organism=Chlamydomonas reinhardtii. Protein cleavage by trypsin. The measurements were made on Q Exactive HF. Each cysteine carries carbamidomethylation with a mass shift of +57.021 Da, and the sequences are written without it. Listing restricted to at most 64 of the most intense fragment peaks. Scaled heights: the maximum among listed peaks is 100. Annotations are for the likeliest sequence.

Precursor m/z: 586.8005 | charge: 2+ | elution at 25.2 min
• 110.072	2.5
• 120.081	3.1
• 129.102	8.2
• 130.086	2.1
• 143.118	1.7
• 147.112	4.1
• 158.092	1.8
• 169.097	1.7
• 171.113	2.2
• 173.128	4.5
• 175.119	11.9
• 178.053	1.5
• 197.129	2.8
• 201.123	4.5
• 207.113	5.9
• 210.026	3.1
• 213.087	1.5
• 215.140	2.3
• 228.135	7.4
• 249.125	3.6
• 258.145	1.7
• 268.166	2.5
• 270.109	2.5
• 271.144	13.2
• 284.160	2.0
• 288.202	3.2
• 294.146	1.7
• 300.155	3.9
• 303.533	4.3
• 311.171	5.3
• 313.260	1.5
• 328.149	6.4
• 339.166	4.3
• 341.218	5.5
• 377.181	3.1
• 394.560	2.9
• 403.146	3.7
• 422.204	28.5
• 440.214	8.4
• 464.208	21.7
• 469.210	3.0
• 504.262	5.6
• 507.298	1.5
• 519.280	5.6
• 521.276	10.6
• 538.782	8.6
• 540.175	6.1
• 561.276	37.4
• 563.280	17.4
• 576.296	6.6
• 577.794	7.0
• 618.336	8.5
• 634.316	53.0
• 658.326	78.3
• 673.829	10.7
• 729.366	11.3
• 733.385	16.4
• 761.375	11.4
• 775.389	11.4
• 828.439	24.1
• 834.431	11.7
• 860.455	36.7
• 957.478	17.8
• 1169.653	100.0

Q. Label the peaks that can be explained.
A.
175.119	y1
377.181	y3
464.208	y4
563.280	y5
634.316	y6
733.385	y7
834.431	y8
339.166	b3
440.214	b4
158.092	y1-NH3
422.204	b4-H2O
521.276	b5-H2O
311.171	a3
577.794	prec-H2O 2+
258.145	internal AVS

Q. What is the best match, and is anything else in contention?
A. [Gln->pyro-Glu]-QNITVAVSSDR (98%)

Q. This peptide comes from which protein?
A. F-ATPase gamma subunit (CHLRE_15g635850v5, A0A2K3CWG2), residues 106 to 116.

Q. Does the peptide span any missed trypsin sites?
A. No missed cleavages.